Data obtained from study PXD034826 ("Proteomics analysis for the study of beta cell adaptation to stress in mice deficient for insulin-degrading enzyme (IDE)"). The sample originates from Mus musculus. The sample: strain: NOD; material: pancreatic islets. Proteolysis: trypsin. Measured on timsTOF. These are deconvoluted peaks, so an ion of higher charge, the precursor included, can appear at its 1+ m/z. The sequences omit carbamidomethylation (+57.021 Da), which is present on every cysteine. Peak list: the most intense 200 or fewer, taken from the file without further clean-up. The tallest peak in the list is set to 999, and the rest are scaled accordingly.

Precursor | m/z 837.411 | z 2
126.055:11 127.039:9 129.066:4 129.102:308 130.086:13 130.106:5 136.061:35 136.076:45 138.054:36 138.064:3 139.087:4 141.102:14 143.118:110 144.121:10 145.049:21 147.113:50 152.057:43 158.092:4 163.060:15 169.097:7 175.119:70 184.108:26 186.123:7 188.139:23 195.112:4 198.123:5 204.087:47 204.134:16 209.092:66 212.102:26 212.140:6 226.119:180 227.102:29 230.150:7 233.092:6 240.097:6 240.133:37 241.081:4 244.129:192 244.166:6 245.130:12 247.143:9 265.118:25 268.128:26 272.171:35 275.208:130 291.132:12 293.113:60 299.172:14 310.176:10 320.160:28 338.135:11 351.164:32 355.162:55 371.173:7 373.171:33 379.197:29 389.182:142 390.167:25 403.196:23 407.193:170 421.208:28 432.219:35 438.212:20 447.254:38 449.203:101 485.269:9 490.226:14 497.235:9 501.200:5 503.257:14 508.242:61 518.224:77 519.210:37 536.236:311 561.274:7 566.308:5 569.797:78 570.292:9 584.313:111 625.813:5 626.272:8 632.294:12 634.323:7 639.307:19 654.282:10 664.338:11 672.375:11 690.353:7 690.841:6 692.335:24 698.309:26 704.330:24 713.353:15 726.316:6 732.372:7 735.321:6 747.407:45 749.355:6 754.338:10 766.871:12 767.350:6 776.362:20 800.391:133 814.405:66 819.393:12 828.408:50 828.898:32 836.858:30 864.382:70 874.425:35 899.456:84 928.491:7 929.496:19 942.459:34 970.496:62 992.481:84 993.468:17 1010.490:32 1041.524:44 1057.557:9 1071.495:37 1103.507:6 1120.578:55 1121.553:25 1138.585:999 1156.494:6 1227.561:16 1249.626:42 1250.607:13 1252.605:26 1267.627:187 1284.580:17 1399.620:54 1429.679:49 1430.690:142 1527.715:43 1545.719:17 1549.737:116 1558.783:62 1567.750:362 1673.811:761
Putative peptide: DKYEPAAVSEHGDKK [99%]
Monoisotopic mass: 1672.8057 Da
Share of listed intensity explained: 69%
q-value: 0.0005
From protein: Sodium/potassium-transporting ATPase subunit alpha-1 (Atp1a1, Q8VDN2)
Protein's organism: Mus musculus
Order taken from the database: none
Fragment ions: 129.102 -> y1-H2O, 130.086 -> y1-NH3, 130.106 -> y1-H2O isotope, 136.076 -> immonium Y, 141.102 -> PA-CO internal, 147.113 -> y1, 169.097 -> PA internal, 226.119 -> b2-H2O, 227.102 -> b2-NH3, 240.133 -> PAA internal, 244.129 -> b2, 245.130 -> b2 isotope, 265.118 -> YE-CO internal, 275.208 -> y2, 293.113 -> YE internal, 379.197 -> a3, 389.182 -> b3-H2O, 390.167 -> b3-NH3, 403.196 -> KYE-H2O internal, 407.193 -> b3, 421.208 -> KYE internal, 438.212 -> HGDK internal, 447.254 -> y4, 508.242 -> a4, 518.224 -> b4-H2O, 519.210 -> b4-NH3, 536.236 -> b4, 561.274 -> y11-NH3++, 566.308 -> y5-H2O, 569.797 -> y11++, 584.313 -> y5, 625.813 -> y12-NH3++, 634.323 -> y12++, 704.330 -> b6, 713.353 -> y6, 800.391 -> y7, 828.408 -> prec-H2O++, 828.898 -> prec-NH3++, 874.425 -> b8, 899.456 -> y8, 970.496 -> y9, 1041.524 -> y10, 1120.578 -> y11-H2O, 1121.553 -> y11-NH3, 1138.585 -> y11, 1227.561 -> b11, 1249.626 -> y12-H2O, 1250.607 -> y12-NH3, 1267.627 -> y12, 1284.580 -> b12, 1399.620 -> b13, 1430.690 -> y13, 1527.715 -> b14, 1558.783 -> y14, 1673.811 -> prec